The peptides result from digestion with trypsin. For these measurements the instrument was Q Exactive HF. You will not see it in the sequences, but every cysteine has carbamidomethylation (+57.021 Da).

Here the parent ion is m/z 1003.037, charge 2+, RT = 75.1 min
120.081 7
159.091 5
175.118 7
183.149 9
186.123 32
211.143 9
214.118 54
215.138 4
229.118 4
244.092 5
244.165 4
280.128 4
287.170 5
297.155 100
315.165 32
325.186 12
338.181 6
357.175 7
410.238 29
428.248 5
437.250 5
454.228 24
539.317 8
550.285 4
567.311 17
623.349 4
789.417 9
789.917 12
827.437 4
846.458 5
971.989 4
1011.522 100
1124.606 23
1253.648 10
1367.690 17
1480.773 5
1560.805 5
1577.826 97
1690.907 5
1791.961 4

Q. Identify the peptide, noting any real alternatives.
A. NVTLPLNELPSGFSVVYR
P(correct): 0.99
Alternative assignments: none

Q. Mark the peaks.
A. b3-H2O 297.155, y9 1011.522, y14 1577.826, b2 214.118, b3 315.165, a2 186.123, b4-H2O 410.238, int(PLNE) 454.228, y10 1124.606, y12 1367.690, int(PLNEL) 567.311, y14²⁺ isotope 789.917, int(PLN) 325.186, y11 1253.648, int(LP-CO) 183.149, y14²⁺ 789.417, int(LP) 211.143, imm F 120.081, int(LNE) 357.175, y1 175.118, y2 338.181, a3 287.170, y13 1480.773, y14-NH3 1560.805, int(NE) 244.092, b4 428.248, y3 437.250, y15 1690.907, y7 827.437, y5 623.349, y16 1791.961, int(TL) 215.138

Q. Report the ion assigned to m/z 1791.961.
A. The annotation at m/z 1791.961 is y16, which stands for the last 16 residues (TLPLNELPSGFSVVYR), charge 1+.

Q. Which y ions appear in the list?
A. y1, y2, y3, y5, y7, y9, y10, y11, y12, y13, y14, y15 and y16.

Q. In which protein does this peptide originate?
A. Uncharacterized protein LOC116294391 (LOC116294391, A0A6P8HNA2, Actinia tenebrosa), residues 490 to 507.